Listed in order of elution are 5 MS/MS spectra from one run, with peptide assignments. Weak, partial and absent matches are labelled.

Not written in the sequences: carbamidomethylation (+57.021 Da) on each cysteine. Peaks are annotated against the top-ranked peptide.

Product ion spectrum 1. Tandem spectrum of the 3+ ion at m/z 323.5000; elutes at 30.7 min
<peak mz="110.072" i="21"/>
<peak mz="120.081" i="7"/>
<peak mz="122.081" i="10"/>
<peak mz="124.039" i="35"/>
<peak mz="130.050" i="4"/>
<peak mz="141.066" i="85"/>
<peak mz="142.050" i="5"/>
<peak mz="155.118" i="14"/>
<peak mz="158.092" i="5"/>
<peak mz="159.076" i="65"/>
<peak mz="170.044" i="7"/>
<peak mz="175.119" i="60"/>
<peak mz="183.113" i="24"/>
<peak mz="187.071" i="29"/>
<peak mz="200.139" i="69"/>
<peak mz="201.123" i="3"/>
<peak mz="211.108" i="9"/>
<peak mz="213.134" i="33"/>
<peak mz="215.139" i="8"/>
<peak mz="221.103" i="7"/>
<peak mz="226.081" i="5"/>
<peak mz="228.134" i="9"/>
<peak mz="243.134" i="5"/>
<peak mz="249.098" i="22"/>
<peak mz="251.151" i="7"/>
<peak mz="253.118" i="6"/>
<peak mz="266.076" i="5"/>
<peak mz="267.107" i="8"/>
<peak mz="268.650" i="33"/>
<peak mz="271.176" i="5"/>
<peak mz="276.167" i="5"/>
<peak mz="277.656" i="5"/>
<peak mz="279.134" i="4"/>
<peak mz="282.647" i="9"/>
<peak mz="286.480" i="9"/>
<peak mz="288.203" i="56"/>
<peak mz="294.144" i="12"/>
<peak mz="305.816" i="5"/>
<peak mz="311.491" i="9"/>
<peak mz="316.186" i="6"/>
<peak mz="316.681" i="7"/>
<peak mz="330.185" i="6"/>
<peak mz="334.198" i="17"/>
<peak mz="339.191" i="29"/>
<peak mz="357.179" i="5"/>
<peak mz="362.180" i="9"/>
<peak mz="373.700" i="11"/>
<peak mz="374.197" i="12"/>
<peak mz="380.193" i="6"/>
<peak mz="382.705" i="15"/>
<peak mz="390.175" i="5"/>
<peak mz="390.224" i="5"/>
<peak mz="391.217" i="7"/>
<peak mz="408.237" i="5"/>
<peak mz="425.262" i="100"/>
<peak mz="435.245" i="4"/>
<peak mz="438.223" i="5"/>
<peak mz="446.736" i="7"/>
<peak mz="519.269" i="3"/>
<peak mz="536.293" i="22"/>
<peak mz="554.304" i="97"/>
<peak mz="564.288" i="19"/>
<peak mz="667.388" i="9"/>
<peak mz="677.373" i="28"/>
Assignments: y1 +R (175.119) | y2 +L (288.203) | y3 +H (425.262) | y3^2+ (213.134) | y4 +E (554.304) | y4^2+ (277.656) | y5 +L (667.388) | y5^2+ (334.198) | b2 +GE (187.071) | y1-17 (158.092) | y2-17 (271.176) | y3-17 (408.237) | y4-18 (536.293) | y4-18^2+ (268.650) | y6-18^2+ (382.705) | a2 (159.076) | LE-28 internal (215.139) | LE internal (243.134) | EH-18 internal (249.098) | HL internal (251.151) | EH internal (267.107) | LEH-18 internal (362.180) | LEH internal (380.193) | immonium H (110.072)
Possible sequences:
  GEN(+0.98)LEHLR (70%)
  GENLEHLR selected as M+1 (20%)
Neutral mass: 967.478 Da

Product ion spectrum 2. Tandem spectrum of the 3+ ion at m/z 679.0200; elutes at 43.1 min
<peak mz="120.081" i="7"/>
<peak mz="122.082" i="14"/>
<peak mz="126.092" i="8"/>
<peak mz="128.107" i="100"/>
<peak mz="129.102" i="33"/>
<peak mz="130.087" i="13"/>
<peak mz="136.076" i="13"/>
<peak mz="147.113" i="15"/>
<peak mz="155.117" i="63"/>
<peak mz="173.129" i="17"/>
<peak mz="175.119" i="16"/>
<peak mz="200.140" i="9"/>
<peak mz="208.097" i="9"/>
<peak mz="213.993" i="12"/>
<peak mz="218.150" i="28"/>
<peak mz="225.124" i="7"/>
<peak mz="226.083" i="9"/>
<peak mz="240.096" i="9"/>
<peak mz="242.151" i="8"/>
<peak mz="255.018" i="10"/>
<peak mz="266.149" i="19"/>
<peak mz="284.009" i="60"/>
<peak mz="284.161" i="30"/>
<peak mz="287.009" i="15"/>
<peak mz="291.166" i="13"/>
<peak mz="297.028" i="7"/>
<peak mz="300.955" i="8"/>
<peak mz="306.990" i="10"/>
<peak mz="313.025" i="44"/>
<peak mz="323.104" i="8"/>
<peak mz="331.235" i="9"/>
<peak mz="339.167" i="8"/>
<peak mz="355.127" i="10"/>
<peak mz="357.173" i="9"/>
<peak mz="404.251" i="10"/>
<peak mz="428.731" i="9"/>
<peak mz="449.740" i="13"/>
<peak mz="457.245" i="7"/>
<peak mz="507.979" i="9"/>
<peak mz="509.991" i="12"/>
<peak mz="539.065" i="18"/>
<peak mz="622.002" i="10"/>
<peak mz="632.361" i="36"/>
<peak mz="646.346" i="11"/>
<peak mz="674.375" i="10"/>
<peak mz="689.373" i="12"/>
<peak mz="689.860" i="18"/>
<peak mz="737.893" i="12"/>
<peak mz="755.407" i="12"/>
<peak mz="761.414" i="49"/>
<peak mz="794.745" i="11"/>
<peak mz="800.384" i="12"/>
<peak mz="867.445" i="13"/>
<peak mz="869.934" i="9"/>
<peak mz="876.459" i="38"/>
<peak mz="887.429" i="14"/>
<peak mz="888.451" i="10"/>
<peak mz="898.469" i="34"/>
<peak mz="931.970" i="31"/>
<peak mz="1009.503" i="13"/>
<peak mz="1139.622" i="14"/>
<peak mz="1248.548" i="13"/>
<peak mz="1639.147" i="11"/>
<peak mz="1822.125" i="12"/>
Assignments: y1 +K (147.113) | y2 +A (218.150) | y3 +L (331.235) | y6 +TNQ (674.375) | y7 +S (761.414) | y8 +H (898.469) | y8^2+ (449.740) | y10 +LQ (1139.622) | y15^2+ (876.459) | b2 +(+42.01)-LQ (284.161) | y1-18 (129.102) | y1-17 (130.087) | y2-18 (200.140) | y9-17 (1009.503) | y12-18^2+ (689.373) | y12-17^2+ (689.860) | y15-18^2+ (867.445) | y16-17^2+ (931.970) | b2-18 (266.149) | a1 (128.107) | LQ internal (242.151)
Possible sequences:
  (+42.01)-LQENLQQLQHSTNQLAK (90%)
Precursor error: -5.5 ppm
Neutral mass: 2034.038 Da

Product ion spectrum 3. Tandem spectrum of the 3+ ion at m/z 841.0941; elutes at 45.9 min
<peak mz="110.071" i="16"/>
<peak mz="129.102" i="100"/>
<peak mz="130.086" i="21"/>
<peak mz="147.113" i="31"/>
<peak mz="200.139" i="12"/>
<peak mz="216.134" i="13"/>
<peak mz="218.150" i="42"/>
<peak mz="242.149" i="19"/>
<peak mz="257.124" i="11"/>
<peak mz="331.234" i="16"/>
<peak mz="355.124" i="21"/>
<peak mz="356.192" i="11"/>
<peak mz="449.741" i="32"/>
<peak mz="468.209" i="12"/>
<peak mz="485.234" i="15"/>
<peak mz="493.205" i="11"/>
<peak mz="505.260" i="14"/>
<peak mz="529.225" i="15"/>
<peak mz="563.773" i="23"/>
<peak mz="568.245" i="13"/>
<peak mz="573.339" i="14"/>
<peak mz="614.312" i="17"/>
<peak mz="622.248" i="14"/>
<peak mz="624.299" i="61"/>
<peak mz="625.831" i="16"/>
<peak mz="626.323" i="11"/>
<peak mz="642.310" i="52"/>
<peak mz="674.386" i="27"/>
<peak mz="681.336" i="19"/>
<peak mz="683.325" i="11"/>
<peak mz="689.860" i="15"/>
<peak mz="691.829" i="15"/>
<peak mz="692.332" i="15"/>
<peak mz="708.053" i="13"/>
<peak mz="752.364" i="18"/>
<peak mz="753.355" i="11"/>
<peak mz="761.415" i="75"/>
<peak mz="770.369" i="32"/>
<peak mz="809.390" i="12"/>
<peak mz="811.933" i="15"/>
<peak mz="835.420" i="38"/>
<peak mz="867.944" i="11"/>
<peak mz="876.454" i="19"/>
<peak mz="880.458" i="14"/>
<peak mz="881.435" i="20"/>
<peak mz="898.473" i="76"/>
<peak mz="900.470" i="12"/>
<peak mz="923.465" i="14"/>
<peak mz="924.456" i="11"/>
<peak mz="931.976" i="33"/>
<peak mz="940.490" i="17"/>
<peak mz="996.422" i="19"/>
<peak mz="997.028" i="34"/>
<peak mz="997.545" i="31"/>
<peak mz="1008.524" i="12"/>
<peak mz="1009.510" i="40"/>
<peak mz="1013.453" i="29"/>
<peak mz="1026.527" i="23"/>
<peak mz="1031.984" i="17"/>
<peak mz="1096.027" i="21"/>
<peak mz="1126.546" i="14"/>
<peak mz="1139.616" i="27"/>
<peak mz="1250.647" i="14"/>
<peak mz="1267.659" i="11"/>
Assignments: y1 +K (147.113) | y2 +A (218.150) | y3 +L (331.234) | y5 +NQ (573.339) | y6 +T (674.386) | y7 +S (761.415) | y8 +H (898.473) | y8^2+ (449.741) | y9 +Q (1026.527) | y10 +L (1139.616) | y14^2+ (811.933) | y15^2+ +E (876.454) | y16^2+ +Q (940.490) | y17^2+ +L (997.028) | b5 (529.225) | b6 +L (642.310) | b7 +Q (770.369) | b9 +EN (1013.453) | b10 +L (1126.546) | b10^2+ (563.773) | b12^2+ +QQ (691.829) | b16^2+ (924.456) | b18^2+ +TN (1031.984) | b19^2+ +Q (1096.027) | y1-18 (129.102) | y1-17 (130.086) | y2-18 (200.139) | y8-18 (880.458) | y9-18 (1008.524) | y9-17 (1009.510) | y9-17^2+ (505.260) | y11-17 (1250.647) | y11-17^2+ (625.831) | y12-17^2+ (689.860) | y15-17^2+ (867.944) | y16-17^2+ (931.976) | b6-18 (624.299) | b7-18 (752.364) | b9-17 (996.422) | a6 (614.312) | parent-17^3+ (835.420) | SK internal (216.134) | LQ internal (242.149) | QQ internal (257.124) | NLQ internal (356.192) | LQEN internal (485.234) | immonium H (110.071) | b12^2+ isotope (692.332)
Possible sequences:
  (-17.03)-QDSSKLQENLQQLQHSTNQLAK (99%)
Precursor error: +1.4 ppm
Neutral mass: 2520.260 Da

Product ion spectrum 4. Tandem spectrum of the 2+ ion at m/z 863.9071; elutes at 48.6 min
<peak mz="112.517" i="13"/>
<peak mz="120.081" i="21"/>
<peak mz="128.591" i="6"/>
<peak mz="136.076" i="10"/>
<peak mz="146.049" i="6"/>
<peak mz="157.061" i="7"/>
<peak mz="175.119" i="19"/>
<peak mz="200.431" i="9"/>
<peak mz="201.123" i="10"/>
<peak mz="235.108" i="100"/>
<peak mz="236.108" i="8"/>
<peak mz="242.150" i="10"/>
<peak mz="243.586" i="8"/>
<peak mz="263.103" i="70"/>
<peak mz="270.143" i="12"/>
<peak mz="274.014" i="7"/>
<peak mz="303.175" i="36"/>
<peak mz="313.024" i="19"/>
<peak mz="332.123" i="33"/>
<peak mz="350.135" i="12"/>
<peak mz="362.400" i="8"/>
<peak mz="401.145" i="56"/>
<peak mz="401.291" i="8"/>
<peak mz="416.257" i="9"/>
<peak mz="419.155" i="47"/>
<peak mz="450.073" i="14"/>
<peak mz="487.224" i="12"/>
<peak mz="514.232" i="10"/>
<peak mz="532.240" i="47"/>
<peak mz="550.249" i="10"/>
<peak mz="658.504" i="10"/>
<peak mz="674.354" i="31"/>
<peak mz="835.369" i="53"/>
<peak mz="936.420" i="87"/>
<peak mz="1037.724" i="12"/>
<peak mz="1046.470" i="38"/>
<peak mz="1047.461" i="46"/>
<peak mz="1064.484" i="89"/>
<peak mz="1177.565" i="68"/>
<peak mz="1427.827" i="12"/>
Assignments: y1 +R (175.119) | y2 +Q (303.175) | y3 +I (416.257) | y7 (835.369) | y8 +T (936.420) | y9 +Q (1064.484) | y10 +I (1177.565) | b2 +DF (263.103) | b3 +S (350.135) | b5 +SI (550.249) | y9-18 (1046.470) | y9-17 (1047.461) | b3-18 (332.123) | b4-18 (419.155) | b5-18 (532.240) | a2 (235.108) | SI internal (201.123) | IQ internal (242.150) | immonium F (120.081)
Possible sequences:
  DFSSIIQTCSGN(+0.98)IQR (95%)
Precursor error: +0.3 ppm
Neutral mass: 1725.800 Da

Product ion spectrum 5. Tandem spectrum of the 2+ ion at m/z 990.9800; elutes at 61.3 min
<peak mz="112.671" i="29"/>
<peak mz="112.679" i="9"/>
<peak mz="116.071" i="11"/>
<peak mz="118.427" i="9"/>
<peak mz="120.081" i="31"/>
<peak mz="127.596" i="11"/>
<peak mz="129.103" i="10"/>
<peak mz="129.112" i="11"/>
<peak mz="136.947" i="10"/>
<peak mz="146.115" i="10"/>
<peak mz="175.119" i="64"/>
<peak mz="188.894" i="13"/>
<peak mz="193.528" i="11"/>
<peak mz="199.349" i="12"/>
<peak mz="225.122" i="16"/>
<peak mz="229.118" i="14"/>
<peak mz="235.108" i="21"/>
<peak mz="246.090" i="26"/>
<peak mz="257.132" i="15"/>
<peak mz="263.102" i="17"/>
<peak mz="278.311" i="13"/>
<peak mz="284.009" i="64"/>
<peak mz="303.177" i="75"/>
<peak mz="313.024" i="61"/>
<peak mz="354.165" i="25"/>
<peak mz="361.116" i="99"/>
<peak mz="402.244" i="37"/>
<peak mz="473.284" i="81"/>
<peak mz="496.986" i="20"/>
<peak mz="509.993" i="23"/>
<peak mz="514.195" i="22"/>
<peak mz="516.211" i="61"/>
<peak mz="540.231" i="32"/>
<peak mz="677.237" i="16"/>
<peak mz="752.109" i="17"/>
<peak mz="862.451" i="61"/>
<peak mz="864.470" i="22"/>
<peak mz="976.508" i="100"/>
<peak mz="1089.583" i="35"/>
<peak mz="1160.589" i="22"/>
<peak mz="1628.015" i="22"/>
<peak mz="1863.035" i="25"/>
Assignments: y1 +R (175.119) | y2 +Q (303.177) | y3 +V (402.244) | y4 +A (473.284) | y7 +NFQ (862.451) | y8 +N (976.508) | y9 +L (1089.583) | b4 (516.211) | FS internal (235.108) | MN internal (246.090) | DF internal (263.102) | MND internal (361.116) | immonium F (120.081) | immonium R (129.112)
Possible sequences:
  (+42.01)-LMNDFSAALNNFQAVQR (99%)
Precursor error: -3.5 ppm
Neutral mass: 1979.945 Da

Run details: The sample comes from Homo sapiens. Peptides were generated by digestion with trypsin. Peptide fragmentation: HCD.